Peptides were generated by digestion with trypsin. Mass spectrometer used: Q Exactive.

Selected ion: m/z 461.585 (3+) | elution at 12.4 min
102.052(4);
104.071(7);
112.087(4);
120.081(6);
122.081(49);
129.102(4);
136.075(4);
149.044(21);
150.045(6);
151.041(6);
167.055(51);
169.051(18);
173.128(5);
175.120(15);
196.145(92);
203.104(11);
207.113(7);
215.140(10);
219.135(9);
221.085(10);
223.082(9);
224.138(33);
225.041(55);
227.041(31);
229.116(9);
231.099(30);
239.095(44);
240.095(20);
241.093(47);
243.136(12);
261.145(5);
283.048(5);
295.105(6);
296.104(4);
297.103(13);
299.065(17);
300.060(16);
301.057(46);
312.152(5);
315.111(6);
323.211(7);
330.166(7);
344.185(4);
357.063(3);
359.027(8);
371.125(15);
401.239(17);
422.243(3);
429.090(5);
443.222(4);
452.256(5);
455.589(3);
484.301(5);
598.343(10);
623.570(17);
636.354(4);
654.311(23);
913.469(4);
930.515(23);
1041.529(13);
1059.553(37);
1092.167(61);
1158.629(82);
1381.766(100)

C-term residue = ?
R = arginine.

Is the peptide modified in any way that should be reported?
Yes, modified as follows: cyclisation to pyroglutamate on the N-terminus.

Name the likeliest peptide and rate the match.
1) [Gln->pyro-Glu]-QLVESDINGLRR, confident, 99%

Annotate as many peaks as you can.
112.087 = imm. R-NH3; 175.120 = y1; 207.113 = b2-H2O; 422.243 = y7++; 455.589 = precursor-H2O+++; 484.301 = y4-NH3; 598.343 = y5-NH3; 636.354 = y11++; 913.469 = y8-NH3; 930.515 = y8; 1041.529 = y9-H2O; 1059.553 = y9; 1158.629 = y10